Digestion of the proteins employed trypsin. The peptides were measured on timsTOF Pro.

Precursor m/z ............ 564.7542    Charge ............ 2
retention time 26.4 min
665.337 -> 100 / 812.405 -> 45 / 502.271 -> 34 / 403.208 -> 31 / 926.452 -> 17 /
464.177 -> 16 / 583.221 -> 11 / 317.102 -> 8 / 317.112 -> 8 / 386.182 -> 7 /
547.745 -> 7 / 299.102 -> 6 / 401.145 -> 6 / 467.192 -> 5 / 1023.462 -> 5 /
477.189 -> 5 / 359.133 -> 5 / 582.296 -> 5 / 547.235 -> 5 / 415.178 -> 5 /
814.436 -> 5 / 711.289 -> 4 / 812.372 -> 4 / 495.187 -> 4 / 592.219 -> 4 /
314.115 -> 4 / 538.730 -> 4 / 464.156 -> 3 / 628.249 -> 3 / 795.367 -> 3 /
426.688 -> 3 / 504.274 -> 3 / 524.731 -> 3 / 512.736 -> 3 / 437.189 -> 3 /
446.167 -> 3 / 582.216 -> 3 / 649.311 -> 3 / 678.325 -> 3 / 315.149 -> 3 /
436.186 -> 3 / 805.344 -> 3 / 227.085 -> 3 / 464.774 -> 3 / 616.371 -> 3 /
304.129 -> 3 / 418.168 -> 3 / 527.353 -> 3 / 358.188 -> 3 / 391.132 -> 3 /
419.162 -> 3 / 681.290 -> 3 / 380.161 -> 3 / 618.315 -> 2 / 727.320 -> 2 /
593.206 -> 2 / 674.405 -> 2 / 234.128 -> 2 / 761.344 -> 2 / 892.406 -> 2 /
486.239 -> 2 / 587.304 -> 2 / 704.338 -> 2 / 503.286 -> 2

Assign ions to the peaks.
b3-H2O+ at 299.102; b3+ at 317.112; y3-NH3+ at 386.182; y3+ at 403.208; a4+ at 436.186; b4-H2O+ at 446.167; b4+ at 464.177; y4+ at 502.271; y5+ at 665.337; y6-NH3+ at 795.367; y6+ at 812.405; y7+ at 926.452

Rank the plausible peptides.
DSNFYVNNR
P(correct): 0.99

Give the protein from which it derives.
TonB dependent receptor (CCNA_03615, A0A0H3CDK2), residues 365 to 373.

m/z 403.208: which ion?
The peak at m/z 403.208 belongs to y3+, i.e. the last 3 residues (NNR), charge 1+.

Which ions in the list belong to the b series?
b3 and b4.